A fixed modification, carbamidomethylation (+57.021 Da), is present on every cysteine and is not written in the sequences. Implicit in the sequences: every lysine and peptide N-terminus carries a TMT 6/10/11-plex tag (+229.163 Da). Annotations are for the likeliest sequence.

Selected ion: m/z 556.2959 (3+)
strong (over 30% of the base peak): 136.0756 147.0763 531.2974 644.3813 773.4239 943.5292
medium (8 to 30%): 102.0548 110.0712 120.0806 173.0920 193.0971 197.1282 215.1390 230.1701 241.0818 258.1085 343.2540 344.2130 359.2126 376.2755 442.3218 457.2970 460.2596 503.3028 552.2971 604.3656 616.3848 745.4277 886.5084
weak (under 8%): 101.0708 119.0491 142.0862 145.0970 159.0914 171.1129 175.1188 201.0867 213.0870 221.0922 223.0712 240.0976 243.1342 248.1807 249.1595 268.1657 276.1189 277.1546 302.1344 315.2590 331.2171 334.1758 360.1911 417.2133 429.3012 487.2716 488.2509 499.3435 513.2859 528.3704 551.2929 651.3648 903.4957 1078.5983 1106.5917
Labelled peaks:
ion	m/z
Q immonium	101.0708
E immonium	102.0548
Y immonium	136.0756
int. TA-CO	145.0970
y1	147.0763
int. LG	171.1129
int. TA	173.0920
int. GY-CO	193.0971
int. LT-H2O	197.1282
int. AE	201.0867
int. LT	215.1390
int. GY	221.0922
whole tag	230.1701
int. IE	243.1342
int. YL-CO	249.1595
y2-H2O	258.1085
y2	276.1189
int. YL	277.1546
int. TAE	302.1344
a1	331.2171
int. LGY	334.1758
b1	359.2126
b2	460.2596
a3	503.3028
b3-H2O	513.2859
b3	531.2974
a4	616.3848
b4	644.3813
a5	745.4277
b5	773.4239
b6	886.5084
b7	943.5292
a8	1078.5983
b8	1106.5917
Best candidate: ETAIELGYLTAEQ
Match probability: 0.99
Lower-ranked matches: -
PTMs: only the fixed ones | Calculated monoisotopic mass: 1665.8664 Da | Mass error: -0.3 ppm | Explained intensity: 75% | From protein: Fumarate hydratase, mitochondrial (FH, P07954) | Protein positions: 484-496 | Taxon: Homo sapiens | Cleavage: one end was not made by the enzyme

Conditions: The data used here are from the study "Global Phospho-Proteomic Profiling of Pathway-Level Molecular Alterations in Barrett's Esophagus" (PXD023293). Sample organism: Homo sapiens. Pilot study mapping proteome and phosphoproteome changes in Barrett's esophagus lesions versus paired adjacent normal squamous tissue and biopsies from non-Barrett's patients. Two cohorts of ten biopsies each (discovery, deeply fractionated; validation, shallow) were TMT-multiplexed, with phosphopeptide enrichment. Sample conditions: material: esophageal biopsy; multiplexed: Barrett's esophagus, paired adjacent normal and non-Barrett's control biopsies. Proteins were subjected to digestion with trypsin. Run on Q Exactive HF-X. Multiply charged fragments may be listed at their singly charged m/z, since the data were charge-deconvoluted.